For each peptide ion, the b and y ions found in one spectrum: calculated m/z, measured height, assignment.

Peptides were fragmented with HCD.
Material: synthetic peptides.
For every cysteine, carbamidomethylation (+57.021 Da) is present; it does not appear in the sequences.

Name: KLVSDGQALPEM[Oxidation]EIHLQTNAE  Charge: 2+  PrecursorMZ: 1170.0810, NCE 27
242.186=3 [b2]  333.140=2 [y3]  341.255=12 [b3]  428.287=3 [b4]  434.188=3 [y4]  543.314=32 [b5]  562.247=9 [y5]  600.335=3 [b6]
675.331=5 [y6]  728.394=11 [b7]  799.431=24 [b8]  812.390=24 [y7]  832.919=7 [b15^2]  889.461=8 [b16^2]  912.515=100 [b9]  925.474=7 [y8]
953.491=27 [b17^2]  1004.014=10 [b18^2]  1009.568=2 [b10]  1049.491=2 [y19^2]  1054.516=3 [y9]  1061.036=11 [b19^2]  1096.554=26 [b20^2]  1106.034=2 [y20^2]
1201.552=4 [y10]  1427.647=26 [y12]  1527.772=2 [b14]  1540.731=2 [y13]

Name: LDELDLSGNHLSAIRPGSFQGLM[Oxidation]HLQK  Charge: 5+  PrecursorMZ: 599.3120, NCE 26
147.113=7 [y1]  229.118=100 [b2]  263.161=2 [y4^2]  275.171=5 [y2]  336.679=1 [y5^2]  358.161=47 [b3]  388.255=4 [y3]  393.221=2 [y6^2]
421.731=4 [y7^2]  471.245=6 [b4]  485.761=2 [y8^2]  525.314=6 [y4]  547.759=1 [b10^2]  586.272=7 [b5]  595.986=6 [y16^3]  631.322=53 [y11^2]
633.680=4 [y17^3]  672.350=9 [y5]  679.367=8 [y18^3]  679.848=3 [y12^2]  699.356=2 [b6]  717.381=5 [y19^3]  736.388=20 [y20^3]  757.898=1 [y13^2]
765.399=66 [y21^3]  785.434=3 [y6]  803.094=26 [y22^3]  814.440=2 [y14^2]  841.436=49 [y23^3]  842.455=33 [y7]  849.959=3 [y15^2]  879.131=24 [y24^3]
893.475=8 [y16^2]  894.966=2 [b17^2]  950.017=2 [y17^2]

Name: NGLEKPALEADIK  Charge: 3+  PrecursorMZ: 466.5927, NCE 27
147.113=36 [y1]  172.072=18 [b2]  260.197=70 [y2]  285.156=19 [b3]  375.224=5 [y3]  428.742=13 [y8^2]  446.261=27 [y4]  492.790=20 [y9^2]
542.293=8 [b5]  557.311=30 [y10^2]  569.791=7 [b11^2]  575.304=44 [y5]  613.853=14 [y11^2]  642.364=100 [y12^2]  688.388=11 [y6]  710.383=9 [b7]
856.477=55 [y8]

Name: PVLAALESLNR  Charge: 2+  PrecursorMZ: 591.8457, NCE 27
175.119=2 [y1]  197.128=60 [b2]  289.162=3 [y2]  310.213=32 [b3]  381.250=21 [b4]  401.725=1 [y7^2]  402.246=3 [y3]  452.287=18 [b5]
489.278=15 [y4]  493.785=3 [y9^2]  565.371=8 [b6]  618.321=27 [y5]  694.413=4 [b7]  731.405=35 [y6]  781.445=1 [b8]  802.442=52 [y7]
873.479=63 [y8]  986.563=100 [y9]  1008.572=1 [b10]  1085.631=11 [y10]

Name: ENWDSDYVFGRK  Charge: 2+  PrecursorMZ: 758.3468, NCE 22
147.113=23 [y1]  244.093=57 [b2]  360.235=42 [y3]  430.172=17 [b3]  486.251=18 [y8^2]  507.304=69 [y4]  545.199=34 [b4]  606.372=24 [y5]
636.804=100 [y10^2]  747.258=43 [b6]  769.436=95 [y6]  884.462=22 [y7]  971.495=71 [y8]  1086.521=64 [y9]  1272.601=36 [y10]

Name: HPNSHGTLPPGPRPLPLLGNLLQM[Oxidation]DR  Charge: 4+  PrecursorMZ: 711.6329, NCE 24
175.119=6 [y1]  235.119=9 [b2]  283.124=4 [y4^2]  287.130=3 [b5^2]  290.146=7 [y2]  315.641=3 [b6^2]  339.666=13 [y5^2]  366.165=35 [b7^2]
396.208=11 [y6^2]  422.707=68 [b8^2]  436.194=2 [b4]  437.181=21 [y3]  453.229=10 [y7^2]  471.233=19 [b9^2]  481.740=6 [y8^2]  538.282=6 [y9^2]
552.630=8 [b16^3]  565.240=82 [y4]  590.325=15 [b17^3]  628.020=13 [b18^3]  647.027=20 [b19^3]  667.375=91 [y18^3]  678.324=100 [y5]  685.041=50 [b20^3]
722.736=36 [b21^3]  731.322=7 [b7]  760.431=6 [b22^3]  779.916=10 [b15^2]  791.408=19 [y6]  803.446=5 [y22^3]  844.406=60 [b8]  852.129=3 [b24^3]
884.984=59 [b17^2]  890.471=4 [b25^3]  902.822=13 [y25^3]  903.506=23 [y16^2]  905.451=11 [y7]  941.526=25 [b18^2]  952.033=46 [y17^2]  962.472=27 [y8]
970.037=33 [b19^2]  1000.559=73 [y18^2]  1027.058=48 [b20^2]  1075.556=6 [y9]  1083.600=12 [b21^2]  1107.625=3 [y20^2]  1140.142=3 [b22^2]

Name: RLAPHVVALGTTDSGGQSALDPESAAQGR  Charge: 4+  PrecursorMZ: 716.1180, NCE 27
175.119=3 [y1]  232.140=8 [y2]  270.192=1 [b2]  282.177=1 [b8^3]  288.174=12 [b5^2]  337.708=17 [b6^2]  341.230=6 [b3]  360.199=6 [y3]
387.243=18 [b7^2]  408.204=68 [y8^2]  422.761=38 [b8^2]  431.236=12 [y4]  465.717=10 [y9^2]  473.597=2 [b14^3]  479.303=22 [b9^2]  492.604=1 [b15^3]
502.273=9 [y5]  507.814=12 [b10^2]  511.611=13 [b16^3]  522.259=5 [y10^2]  554.297=3 [b17^3]  558.338=9 [b11^2]  575.341=6 [b5]  583.308=16 [b18^3]
589.305=20 [y6]  606.987=2 [b19^3]  608.862=4 [b12^2]  644.681=1 [b20^3]  666.375=23 [b13^2]  674.410=9 [b6]  693.834=2 [y14^2]  709.891=14 [b14^2]
715.375=20 [b22^3]  718.348=8 [y7]  738.402=11 [b15^2]  758.389=1 [b23^3]  766.913=14 [b16^2]  773.478=7 [b7]  815.401=100 [y8]  830.942=18 [b17^2]
844.515=5 [b8]  874.458=14 [b18^2]  909.977=18 [b19^2]  930.428=46 [y9]  957.599=5 [b9]  966.518=7 [b20^2]  1024.032=18 [b21^2]  1043.512=30 [y10]
1114.549=8 [y11]  1201.581=6 [y12]  1331.743=2 [b13]

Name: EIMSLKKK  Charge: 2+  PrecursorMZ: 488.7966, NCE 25
147.113=44 [y1]  243.134=42 [b2]  275.208=8 [y2]  367.733=19 [y6^2]  424.275=19 [y7^2]  603.419=31 [y5]  734.459=100 [y6]  830.480=24 [b7]

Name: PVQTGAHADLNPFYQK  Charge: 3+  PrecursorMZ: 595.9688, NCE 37
147.113=57 [y1]  197.128=100 [b2]  275.171=43 [y2]  325.187=43 [b3]  341.682=7 [y5^2]  346.180=25 [b7^2]  426.235=12 [b4]  438.235=71 [y3]
439.212=52 [b9^2]  483.256=8 [b5]  495.754=23 [b10^2]  552.775=81 [b11^2]  554.293=20 [b6]  585.303=19 [y4]  601.302=21 [b12^2]  616.807=20 [y10^2]
652.325=8 [y11^2]  682.356=91 [y5]  691.352=8 [b7]  731.360=17 [y13^2]  756.367=5 [b14^2]  762.389=12 [b8]  795.389=12 [y14^2]  796.399=19 [y6]
844.923=9 [y15^2]  877.416=14 [b9]  990.500=16 [b10]  1024.510=25 [y8]  1095.547=20 [y9]  1104.543=44 [b11]  1360.664=7 [y12]

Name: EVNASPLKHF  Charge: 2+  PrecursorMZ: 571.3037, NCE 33
166.086=20 [y1]  229.118=28 [b2]  303.145=97 [y2]  321.192=10 [y5^2]  343.161=22 [b3]  364.708=10 [y6^2]  400.227=5 [y7^2]  414.198=7 [b4]
431.240=29 [y3]  457.248=31 [y8^2]  488.764=6 [b9^2]  501.230=3 [b5]  506.782=8 [y9^2]  544.324=6 [y4]  641.377=100 [y5]  728.409=60 [y6]
799.446=31 [y7]  913.489=56 [y8]

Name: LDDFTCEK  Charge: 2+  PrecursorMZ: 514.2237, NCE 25
147.113=3 [y1]  229.118=44 [b2]  276.155=3 [y2]  344.145=19 [b3]  400.168=1 [y6^2]  436.186=10 [y3]  457.682=1 [y7^2]  491.214=2 [b4]
537.234=30 [y4]  592.261=1 [b5]  684.302=25 [y5]  799.329=100 [y6]  881.335=1 [b7]  914.356=80 [y7]

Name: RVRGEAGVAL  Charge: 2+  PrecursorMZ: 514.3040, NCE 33
132.102=41 [y1]  203.139=64 [y2]  299.675=40 [b5^2]  335.193=6 [b6^2]  363.704=28 [b7^2]  412.278=7 [b3]  413.238=76 [b8^2]  448.757=100 [b9^2]
726.401=7 [b7]  825.469=14 [b8]  871.500=9 [y9]  896.506=5 [b9]

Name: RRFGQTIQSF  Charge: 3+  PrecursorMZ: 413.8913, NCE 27
157.108=1 [b2^2]  166.086=50 [y1]  253.118=26 [y2]  259.153=1 [b4^2]  313.210=1 [b2]  323.183=2 [b5^2]  373.706=28 [b6^2]  381.177=1 [y3]
430.248=53 [b7^2]  460.278=1 [b3]  494.278=100 [b8^2]  517.299=1 [b4]  537.794=34 [b9^2]  746.406=1 [b6]  859.490=1 [b7]  987.548=1 [b8]

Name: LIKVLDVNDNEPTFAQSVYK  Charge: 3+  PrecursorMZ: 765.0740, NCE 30
147.113=27 [y1]  227.175=22 [b2]  310.176=27 [y2]  355.270=8 [b3]  409.245=5 [y3]  454.339=24 [b4]  496.277=23 [y4]  505.798=13 [b9^2]
520.774=76 [y9^2]  567.423=17 [b5]  624.335=21 [y5]  627.340=14 [b11^2]  682.450=15 [b6]  695.372=36 [y6]  781.518=13 [b7]  835.443=4 [b15^2]
842.441=42 [y7]  943.488=30 [y8]  1040.541=100 [y9]  1124.631=6 [b10]  1169.584=7 [y10]  1253.674=15 [b11]